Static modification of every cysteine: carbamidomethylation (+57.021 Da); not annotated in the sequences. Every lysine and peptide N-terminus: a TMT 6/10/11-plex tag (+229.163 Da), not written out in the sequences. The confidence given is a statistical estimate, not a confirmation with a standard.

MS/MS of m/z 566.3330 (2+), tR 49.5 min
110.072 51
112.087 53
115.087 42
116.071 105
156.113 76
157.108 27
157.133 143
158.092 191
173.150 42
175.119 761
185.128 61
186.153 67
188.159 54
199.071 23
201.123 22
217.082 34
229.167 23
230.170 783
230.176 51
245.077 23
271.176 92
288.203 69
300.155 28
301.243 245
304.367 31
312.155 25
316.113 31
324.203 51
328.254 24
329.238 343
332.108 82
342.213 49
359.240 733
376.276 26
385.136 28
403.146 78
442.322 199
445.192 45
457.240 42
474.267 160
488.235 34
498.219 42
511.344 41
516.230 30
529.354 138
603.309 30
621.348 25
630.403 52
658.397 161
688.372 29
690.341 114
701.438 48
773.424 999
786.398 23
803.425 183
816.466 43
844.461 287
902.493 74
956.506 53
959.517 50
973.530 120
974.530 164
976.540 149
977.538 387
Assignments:
  175.119 y1
  288.203 y2
  359.240 y3
  474.267 y4
  603.309 y5
  690.341 y6
  803.425 y7
  329.238 b1
  442.322 b2
  529.354 b3
  658.397 b4
  773.424 b5
  844.461 b6
  157.108 y1-H2O
  158.092 y1-NH3
  271.176 y2-NH3
  342.213 y3-NH3
  457.240 y4-NH3
  786.398 y7-NH3
  511.344 b3-H2O
  301.243 a1
  630.403 a4
  816.466 a6
  157.133 internal AI-CO
  185.128 internal AI
  199.071 internal SE-H2O
  201.123 internal LS
  217.082 internal SE
  245.077 internal ED
  300.155 internal DAI
  316.113 internal EDA
  332.108 internal SED
  403.146 internal SEDA
  445.192 internal LSED
  112.087 imm R-NH3
  230.170 whole tag
Proposed sequence: VLSEDAIR [99%]
PTMs: only the fixed ones; Formula: C46[13C]4H87N12[15N]O16; Bond coverage: 7 of 7; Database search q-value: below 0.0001; Protein's organism: Homo sapiens; Measured neutral mass: 1130.651 Da; Stretches of unproven order: none

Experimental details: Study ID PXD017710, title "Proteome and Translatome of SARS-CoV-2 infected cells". The sample derives from Homo sapiens. Recorded for this sample: run type: fraction series; material: cells; fraction: 2. For digestion, trypsin was used. The mass spectrometer used was Q Exactive HF, with HCD as the fragmentation method.